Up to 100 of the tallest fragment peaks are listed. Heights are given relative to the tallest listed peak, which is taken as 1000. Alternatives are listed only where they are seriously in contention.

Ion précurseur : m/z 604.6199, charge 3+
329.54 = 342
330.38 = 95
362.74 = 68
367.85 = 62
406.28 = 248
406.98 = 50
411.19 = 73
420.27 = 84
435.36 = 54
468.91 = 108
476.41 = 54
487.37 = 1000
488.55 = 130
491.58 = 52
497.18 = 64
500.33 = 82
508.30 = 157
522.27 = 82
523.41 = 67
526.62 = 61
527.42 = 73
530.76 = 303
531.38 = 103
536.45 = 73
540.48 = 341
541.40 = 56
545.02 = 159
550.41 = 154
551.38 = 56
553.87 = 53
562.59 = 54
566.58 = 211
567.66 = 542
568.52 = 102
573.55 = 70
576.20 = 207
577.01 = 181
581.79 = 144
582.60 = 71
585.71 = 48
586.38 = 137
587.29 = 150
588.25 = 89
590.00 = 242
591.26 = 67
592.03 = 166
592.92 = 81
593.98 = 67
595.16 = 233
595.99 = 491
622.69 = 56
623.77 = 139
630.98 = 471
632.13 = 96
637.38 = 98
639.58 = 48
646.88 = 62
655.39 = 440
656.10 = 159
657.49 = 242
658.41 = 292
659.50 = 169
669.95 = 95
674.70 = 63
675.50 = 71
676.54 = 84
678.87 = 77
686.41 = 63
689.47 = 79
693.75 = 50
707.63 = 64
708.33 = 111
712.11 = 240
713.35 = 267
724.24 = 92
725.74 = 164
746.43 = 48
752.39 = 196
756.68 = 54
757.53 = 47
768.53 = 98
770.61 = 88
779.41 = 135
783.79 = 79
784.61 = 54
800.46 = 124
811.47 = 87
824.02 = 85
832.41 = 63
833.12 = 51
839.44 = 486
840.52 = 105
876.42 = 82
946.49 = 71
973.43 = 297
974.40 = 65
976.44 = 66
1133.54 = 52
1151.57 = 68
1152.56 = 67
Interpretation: FDRGYISPYFMNSSK - 0.99
Mods: none; Monoisotopic mass: 1810.8349 Da; Error: +1.7 ppm; Share of listed intensity explained: 26%; Backbone bonds with an ion: 8 of 14; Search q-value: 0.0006; Neutral mass: 1810.838 Da; Residues the ladder does not order: F1-Y5, S13-K15
Matched peaks:
- 420.27: b7²⁺
- 435.36: y4
- 468.91: b8²⁺
- 487.37: y8²⁺
- 530.76: y9²⁺
- 550.41: b9²⁺
- 587.29: y10²⁺
- 623.77: b10²⁺
- 689.47: b11²⁺
- 713.35: y6
- 746.43: b12²⁺
- 752.39: b6
- 839.44: b7
- 840.52: b7 iso1
- 876.42: y7
- 973.43: y8
- 974.40: y8 iso1

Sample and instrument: Source organism: Magallana gigas. Sample details: material: gill mitochondria. enzyme=trypsin. Fragmentation was carried out by CID. Low-resolution MS/MS; allow 0.5 m/z on fragment masses.